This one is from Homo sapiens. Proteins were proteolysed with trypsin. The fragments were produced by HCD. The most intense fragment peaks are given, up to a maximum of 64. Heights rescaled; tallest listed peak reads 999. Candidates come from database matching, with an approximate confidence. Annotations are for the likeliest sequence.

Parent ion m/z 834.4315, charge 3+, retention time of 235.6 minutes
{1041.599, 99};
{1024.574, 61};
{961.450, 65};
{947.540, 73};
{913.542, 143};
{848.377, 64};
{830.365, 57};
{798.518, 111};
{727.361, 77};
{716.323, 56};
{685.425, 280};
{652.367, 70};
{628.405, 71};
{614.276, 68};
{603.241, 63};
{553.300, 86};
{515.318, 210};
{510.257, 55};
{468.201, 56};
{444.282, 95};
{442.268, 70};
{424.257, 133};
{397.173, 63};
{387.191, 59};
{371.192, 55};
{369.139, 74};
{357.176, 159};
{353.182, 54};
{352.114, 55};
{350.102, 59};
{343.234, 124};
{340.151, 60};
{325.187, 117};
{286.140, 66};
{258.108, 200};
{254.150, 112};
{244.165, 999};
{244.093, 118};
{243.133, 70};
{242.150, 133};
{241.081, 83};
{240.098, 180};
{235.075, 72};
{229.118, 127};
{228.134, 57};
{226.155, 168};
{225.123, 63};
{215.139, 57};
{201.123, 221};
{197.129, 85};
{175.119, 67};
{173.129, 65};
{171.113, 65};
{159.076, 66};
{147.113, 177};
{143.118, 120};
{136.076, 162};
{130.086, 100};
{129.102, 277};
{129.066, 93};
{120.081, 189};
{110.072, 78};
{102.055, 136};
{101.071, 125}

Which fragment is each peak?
{"y1": 147.113, "y2": 244.165, "y3": 343.234, "y4": 444.282, "y5": 515.318, "y6": 628.405, "y7": 685.425, "y8": 798.518, "y9": 913.542, "y10": 1041.599, "b2": 159.076, "b4": 387.191, "b9": 848.377, "b10": 961.450, "y1-H2O": 129.102, "y1-NH3": 130.086, "y2-H2O": 226.155, "y10-NH3": 1024.574, "b3-H2O": 254.150, "b6-H2O": 603.241, "b7-H2O": 716.323, "b8-CH4SO": 727.361, "b9-H2O": 830.365, "internal-LG-CO": 143.118, "internal-LG": 171.113, "internal-SL-CO": 173.129, "internal-VP": 197.129, "internal-SL": 201.123, "internal-LE-CO": 215.139, "internal-LE-H2O": 225.123, "internal-LGG": 228.134, "internal-LD": 229.118, "internal-SM[Oxidation]": 235.075, "internal-EQ-H2O": 240.098, "internal-LQ": 242.150, "internal-LE": 243.133, "internal-QD": 244.093, "internal-EQ": 258.108, "internal-DLG": 286.140, "internal-DSM[Oxidation]": 350.102, "internal-LEQ-H2O": 353.182, "internal-LQD": 357.176, "internal-LEQ": 371.192, "Imm-Q": 101.071, "Imm-E": 102.055}

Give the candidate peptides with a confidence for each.
1. ASLDSM[Oxidation]LGGLEQELQDLGIATVPK | 99%